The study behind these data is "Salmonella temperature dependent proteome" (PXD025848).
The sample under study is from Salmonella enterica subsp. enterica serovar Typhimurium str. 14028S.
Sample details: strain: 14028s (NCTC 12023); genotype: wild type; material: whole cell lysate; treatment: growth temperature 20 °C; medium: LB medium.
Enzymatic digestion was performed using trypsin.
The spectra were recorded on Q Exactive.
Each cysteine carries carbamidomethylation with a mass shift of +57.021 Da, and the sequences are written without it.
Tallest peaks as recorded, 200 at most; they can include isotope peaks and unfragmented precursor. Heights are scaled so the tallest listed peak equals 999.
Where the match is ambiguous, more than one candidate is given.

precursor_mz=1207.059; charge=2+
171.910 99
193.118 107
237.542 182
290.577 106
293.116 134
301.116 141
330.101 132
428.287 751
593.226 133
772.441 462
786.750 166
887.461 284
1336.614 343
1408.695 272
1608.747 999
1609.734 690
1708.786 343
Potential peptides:
  YEGQDIVSNASCTTN[Deamidated]CLAPLAK: probable
PTMs: deamidation on N15 | Elemental formula: C100H161N27O38S2 | Calculated mass: 2412.0937 Da | Intensity explained: 61% | Bonds covered: 7 of 21 | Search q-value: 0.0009 | Measured neutral mass: 2412.103 Da | Residues whose order the peaks leave open: Y1-E2, G3-D5, I6-V7, S8-A10, S11-T14, C16-A18, P19-K22
Ions assigned: 428.287 y4, 772.441 y7, 887.461 y8, 1336.614 y12, 1608.747 y15, 293.116 b2, 593.226 b5, 301.116 internal GQD